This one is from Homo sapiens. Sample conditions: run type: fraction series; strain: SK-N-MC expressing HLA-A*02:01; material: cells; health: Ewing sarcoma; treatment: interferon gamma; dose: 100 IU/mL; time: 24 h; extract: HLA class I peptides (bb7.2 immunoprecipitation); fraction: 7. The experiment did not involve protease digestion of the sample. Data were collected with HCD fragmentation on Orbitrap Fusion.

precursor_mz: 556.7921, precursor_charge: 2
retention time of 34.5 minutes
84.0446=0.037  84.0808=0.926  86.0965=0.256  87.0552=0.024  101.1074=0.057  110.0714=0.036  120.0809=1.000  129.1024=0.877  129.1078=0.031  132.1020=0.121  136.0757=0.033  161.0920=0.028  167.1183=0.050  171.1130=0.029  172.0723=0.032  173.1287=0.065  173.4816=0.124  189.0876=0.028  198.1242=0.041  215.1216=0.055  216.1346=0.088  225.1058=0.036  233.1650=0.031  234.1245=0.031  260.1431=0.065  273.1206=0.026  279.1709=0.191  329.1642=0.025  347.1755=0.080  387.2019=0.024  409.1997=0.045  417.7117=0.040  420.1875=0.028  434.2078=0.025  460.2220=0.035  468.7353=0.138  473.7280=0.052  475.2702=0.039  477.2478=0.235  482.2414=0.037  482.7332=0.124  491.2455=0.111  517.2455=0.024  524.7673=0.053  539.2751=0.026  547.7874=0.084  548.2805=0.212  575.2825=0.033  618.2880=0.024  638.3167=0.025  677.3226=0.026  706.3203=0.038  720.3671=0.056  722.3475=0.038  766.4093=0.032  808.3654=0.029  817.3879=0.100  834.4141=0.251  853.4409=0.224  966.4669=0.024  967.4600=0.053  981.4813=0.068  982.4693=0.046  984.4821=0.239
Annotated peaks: {"immonium K-17": 84.0808, "immonium L/I": 86.0965, "immonium N": 87.0552, "a1": 101.1074, "immonium F": 120.0809, "y1": 132.1020, "int ST-28": 161.0920, "int GN": 172.0723, "int ST": 189.0876, "int SK-18": 198.1242, "int SK": 216.1346, "b2": 260.1431, "int TGN": 273.1206, "y2": 279.1709, "b3-18": 329.1642, "b3": 347.1755, "b8-17^2": 409.1997, "b8^2": 417.7117, "int TGNF": 420.1875, "int MSKS": 434.2078, "b4": 475.2702, "b9-18^2": 482.2414, "b9-17^2": 482.7332, "b9^2": 491.2455, "precursor-18^2": 547.7874, "precursor-17^2": 548.2805, "y6": 638.3167, "b7": 720.3671, "y7": 766.4093, "b8-17": 817.3879, "b8": 834.4141, "y8": 853.4409, "y9-18": 966.4669, "y9-17": 967.4600, "b9": 981.4813, "y9": 984.4821}
Candidate peptides:
- KMSKSTGNFL (very strong, 99%)
Modified residues: none
Chemical formula: C48H81N13O15S
Intensity explained: 68%
Cleavages seen: 7 of 9
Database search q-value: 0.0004
From protein: Leucine--tRNA ligase, cytoplasmic (LARS1, Q9P2J5)
Species: Homo sapiens
Order not fixed by the main ion series: S5-G7